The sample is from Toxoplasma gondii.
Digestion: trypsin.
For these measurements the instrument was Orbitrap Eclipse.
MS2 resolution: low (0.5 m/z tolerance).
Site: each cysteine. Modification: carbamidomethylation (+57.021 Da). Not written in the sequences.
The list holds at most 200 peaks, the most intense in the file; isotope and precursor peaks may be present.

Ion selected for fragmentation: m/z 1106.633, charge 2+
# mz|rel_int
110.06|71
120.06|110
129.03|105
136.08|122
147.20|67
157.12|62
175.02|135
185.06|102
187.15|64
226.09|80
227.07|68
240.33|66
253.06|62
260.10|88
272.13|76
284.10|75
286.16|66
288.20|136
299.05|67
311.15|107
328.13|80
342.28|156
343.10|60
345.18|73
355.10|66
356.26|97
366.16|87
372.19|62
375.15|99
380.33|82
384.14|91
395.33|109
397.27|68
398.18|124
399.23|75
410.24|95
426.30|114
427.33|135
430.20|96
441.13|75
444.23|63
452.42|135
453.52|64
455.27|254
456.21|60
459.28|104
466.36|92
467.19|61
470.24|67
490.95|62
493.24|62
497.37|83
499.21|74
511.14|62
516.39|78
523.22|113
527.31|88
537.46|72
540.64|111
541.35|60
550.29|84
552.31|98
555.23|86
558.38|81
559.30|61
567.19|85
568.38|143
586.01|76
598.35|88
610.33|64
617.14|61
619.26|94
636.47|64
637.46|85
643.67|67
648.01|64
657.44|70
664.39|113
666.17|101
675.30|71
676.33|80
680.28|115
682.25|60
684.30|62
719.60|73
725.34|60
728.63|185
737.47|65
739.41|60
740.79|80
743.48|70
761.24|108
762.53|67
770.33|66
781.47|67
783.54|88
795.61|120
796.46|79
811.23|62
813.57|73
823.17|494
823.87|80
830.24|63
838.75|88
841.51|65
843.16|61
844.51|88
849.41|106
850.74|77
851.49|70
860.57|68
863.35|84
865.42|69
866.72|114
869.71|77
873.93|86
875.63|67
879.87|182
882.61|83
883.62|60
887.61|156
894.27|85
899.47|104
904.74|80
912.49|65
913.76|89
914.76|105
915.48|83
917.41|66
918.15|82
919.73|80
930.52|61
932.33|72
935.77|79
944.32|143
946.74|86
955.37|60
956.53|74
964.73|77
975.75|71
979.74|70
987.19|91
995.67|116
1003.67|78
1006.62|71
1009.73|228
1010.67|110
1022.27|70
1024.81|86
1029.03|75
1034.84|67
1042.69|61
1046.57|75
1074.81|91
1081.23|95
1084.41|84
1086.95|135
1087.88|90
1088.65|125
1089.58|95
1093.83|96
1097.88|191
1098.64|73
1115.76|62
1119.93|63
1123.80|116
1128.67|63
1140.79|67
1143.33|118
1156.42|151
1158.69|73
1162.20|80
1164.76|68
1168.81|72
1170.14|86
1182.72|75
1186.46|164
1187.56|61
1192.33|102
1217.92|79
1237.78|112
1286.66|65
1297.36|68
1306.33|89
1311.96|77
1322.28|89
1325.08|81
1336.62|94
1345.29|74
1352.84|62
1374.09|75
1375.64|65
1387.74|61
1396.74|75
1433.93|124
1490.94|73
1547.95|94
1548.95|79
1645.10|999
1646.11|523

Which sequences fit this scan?
ALAAAGLPGGPVNNPALGIVGGGLR [very strong, 99%]

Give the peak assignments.
y1 175.02 | y2 288.20 | y3 345.18 | y5 459.28 | y6 558.38 | y8 728.63 | y9 841.51 | y10 912.49 | y11 1009.73 | y12 1123.80 | y13 1237.78 | y14 1336.62 | y15 1433.93 | y16 1490.94 | y17 1547.95 | y18 1645.10 | y18²⁺ 823.17 | b2 185.06 | b5 398.18 | b6 455.27 | b7 568.38 | y6-NH3 541.35 | b5-H2O 380.33 | b7-H2O 550.29 | a6 427.33 | a8 637.46 | prec-H2O²⁺ 1097.88 | b6 isotope 456.21 | y11 isotope 1010.67 | y17 isotope 1548.95 | y18 isotope 1646.11

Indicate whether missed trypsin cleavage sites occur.
There are none.

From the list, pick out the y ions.
y1, y2, y3, y5, y6, y8, y9, y10, y11, y12, y13, y14, y15, y16, y17 and y18.

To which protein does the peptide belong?
AP2 domain transcription factor AP2XII-8 (AP2XII8, S8ESC0), residues 484 to 508.

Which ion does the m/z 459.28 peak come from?
The ion observed at m/z 459.28 is y5. It represents the last 5 residues (GGGLR), charge 1+.